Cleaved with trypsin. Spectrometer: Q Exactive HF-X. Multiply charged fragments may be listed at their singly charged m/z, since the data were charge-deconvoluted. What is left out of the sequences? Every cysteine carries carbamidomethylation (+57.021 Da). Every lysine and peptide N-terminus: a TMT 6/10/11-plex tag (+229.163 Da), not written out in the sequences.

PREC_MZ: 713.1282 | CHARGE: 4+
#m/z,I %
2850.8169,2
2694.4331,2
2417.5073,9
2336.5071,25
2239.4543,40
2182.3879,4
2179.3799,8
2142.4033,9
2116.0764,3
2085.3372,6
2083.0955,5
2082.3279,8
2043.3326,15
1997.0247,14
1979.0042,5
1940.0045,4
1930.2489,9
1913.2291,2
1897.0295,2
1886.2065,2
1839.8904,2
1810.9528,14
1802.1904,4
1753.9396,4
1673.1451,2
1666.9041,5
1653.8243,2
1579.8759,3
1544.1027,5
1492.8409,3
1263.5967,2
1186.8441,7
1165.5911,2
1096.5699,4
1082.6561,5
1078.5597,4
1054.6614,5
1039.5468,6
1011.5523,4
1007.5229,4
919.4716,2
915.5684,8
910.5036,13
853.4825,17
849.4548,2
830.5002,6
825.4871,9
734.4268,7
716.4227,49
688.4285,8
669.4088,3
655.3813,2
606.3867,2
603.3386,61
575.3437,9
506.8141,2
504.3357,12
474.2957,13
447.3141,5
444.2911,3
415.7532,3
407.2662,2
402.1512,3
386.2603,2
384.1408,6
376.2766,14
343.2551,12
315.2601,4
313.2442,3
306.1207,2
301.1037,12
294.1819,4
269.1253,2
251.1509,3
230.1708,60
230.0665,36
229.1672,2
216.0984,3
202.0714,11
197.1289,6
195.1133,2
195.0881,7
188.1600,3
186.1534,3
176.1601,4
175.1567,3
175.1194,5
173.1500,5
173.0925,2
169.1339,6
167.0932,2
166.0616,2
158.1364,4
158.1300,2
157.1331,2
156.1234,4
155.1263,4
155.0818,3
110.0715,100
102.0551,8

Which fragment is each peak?
E immonium (102.0551), H immonium (110.0715), internal AT-H2O (155.0818), internal HG-CO (167.0932), internal AT (173.0925), internal HG (195.0881), cleaved tag (230.1708), internal LH (251.1509), a1 (315.2601), b1 (343.2551), y1 (376.2766), y2 (447.3141), b2 (474.2957), y3 (504.3357), a3 (575.3437), b3 (603.3386), a4 (688.4285), b4 (716.4227), y5 (734.4268), a5 (825.4871), y6 (849.4548), b5 (853.4825), b6 (910.5036), y8 (1007.5229), a7 (1011.5523), b7 (1039.5468), y9 (1078.5597), b8 (1096.5699), b9-H2O (1165.5911), y11 (1492.8409), y12 (1579.8759), y13 (1666.9041), y14 (1753.9396), y15 (1810.9528), y16 (1940.0045), y17-H2O (1979.0042), y17 (1997.0247), b17 (2116.0764)

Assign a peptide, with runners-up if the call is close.
1. LMELHGEGSSSGKATGDETGAK	secure

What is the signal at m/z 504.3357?
m/z 504.3357 is assigned as y3, that is, the last 3 residues (GAK), charge 1+.

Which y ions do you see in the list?
y1, y2, y3, y5, y6, y8, y9, y11, y12, y13, y14, y15, y16 and y17.